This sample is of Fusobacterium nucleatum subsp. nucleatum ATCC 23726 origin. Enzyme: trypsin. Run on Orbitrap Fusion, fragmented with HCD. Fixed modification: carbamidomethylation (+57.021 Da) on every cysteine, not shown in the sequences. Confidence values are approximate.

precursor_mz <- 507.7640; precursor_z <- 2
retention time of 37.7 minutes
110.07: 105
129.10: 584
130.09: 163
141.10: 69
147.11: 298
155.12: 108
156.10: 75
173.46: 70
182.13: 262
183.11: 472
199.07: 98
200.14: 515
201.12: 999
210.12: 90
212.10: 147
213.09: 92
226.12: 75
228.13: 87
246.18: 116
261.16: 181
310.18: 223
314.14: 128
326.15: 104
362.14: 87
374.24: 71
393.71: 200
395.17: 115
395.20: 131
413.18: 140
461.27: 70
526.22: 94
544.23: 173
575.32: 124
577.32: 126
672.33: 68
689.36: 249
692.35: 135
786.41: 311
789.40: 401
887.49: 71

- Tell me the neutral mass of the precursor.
  Taking the proton mass 1.00728 off the m/z and then multiplying by 2 gives 1013.513 Da.

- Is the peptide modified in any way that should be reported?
  No, nothing to report.

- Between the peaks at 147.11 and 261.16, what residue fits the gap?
  A gap of 114.05 fits asparagine (N), residue mass 114.04.

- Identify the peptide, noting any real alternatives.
  * DIPNNSINK (0.99)

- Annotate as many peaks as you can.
  - y1-H2O, 129.10
- y1-NH3, 130.09
- y1, 147.11
- a2, 201.12
- y2, 261.16
- int PNN, 326.15
- y3, 374.24
- y7^2+, 393.71
- int PNNS, 413.18
- y4, 461.27
- y5, 575.32
- y6-NH3, 672.33
- y6, 689.36
- y7, 786.41

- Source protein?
  Organic solvent tolerance-like N-terminal domain-containing protein (HMPREF0397_0632, D5RBP7), residues 208 to 216.

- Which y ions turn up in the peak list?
  y1, y2, y3, y4, y5, y6 and y7.

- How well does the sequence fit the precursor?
  From the calculated m/z, 507.7644, an error of -0.7 ppm follows.